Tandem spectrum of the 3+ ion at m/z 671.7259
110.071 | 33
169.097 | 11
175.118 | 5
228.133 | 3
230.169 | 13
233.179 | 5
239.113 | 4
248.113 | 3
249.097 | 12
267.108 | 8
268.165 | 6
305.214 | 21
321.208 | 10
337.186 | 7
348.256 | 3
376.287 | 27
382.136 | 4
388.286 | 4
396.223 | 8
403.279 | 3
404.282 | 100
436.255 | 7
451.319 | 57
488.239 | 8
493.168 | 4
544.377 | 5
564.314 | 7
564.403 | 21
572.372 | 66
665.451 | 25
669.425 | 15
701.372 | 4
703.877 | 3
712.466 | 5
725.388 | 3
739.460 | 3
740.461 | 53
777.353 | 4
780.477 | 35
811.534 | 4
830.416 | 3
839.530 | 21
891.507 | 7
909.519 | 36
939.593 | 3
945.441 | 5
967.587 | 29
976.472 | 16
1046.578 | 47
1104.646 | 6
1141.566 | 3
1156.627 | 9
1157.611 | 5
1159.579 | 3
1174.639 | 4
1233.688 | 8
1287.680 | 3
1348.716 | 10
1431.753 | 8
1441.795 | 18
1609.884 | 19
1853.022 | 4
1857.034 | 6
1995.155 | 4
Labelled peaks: y1 +K(+304.21) (451.319), y2 +I (564.403), y3 +T (665.451), y4 +D (780.477), y5 +E (909.519), y6 +H (1046.578), y7 +Q (1174.639), y10 +PAV (1441.795), y12 +PA (1609.884), b1 +(+304.21)-V (404.282), b3 +PA (572.372), b4 +P (669.425), b5 +A (740.461), b6 +V (839.530), b7 +Q (967.587), b8 +H (1104.646), b9 +E (1233.688), b10 +D (1348.716), b11 2+ +T (725.388), y5-H2O (891.507), y7-H2O (1156.627), y7-NH3 (1157.611), b11-H2O (1431.753), a1 (376.287), a3 (544.377), a5 (712.466), a6 (811.534), a7 (939.593), internal PA (169.097), internal VQ (228.133), internal HE-CO (239.113), internal HE-H2O (249.097), internal HE (267.108), internal PAV (268.165), internal PAPA (337.186), internal HED (382.136), internal PAVQ (396.223), internal PAPAV (436.255), internal PAPAVQ (564.314), immonium H (110.071), whole tag (305.214)
First choice: (+304.21)-VPAPAVQHEDTIK(+304.21)
Posterior probability: 99%
Other possibilities: none close
Mods: a TMTpro tag on the N-terminus and a TMTpro tag on K13
Molecular formula: C78[13C]14H151N19[15N]4O26
Error: +0.3 ppm
Share of listed intensity explained: 87%
Cleavages seen: 11 of 12
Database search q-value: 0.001
From protein: MICOS complex subunit Mic60 (Immt, Q8CAQ8)
Species: Mus musculus

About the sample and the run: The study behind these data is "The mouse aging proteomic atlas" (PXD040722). Organism of origin: Mus musculus. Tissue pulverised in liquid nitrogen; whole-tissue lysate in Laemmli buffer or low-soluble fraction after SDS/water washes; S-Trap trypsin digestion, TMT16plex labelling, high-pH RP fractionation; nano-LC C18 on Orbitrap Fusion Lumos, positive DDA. Conditions of this sample: strain: C57BL/6J; genotype: wild type; mixed in run: ages 6, 15, 24 and 30 months. The proteins were cleaved with trypsin. The instrument used was Orbitrap Fusion Lumos.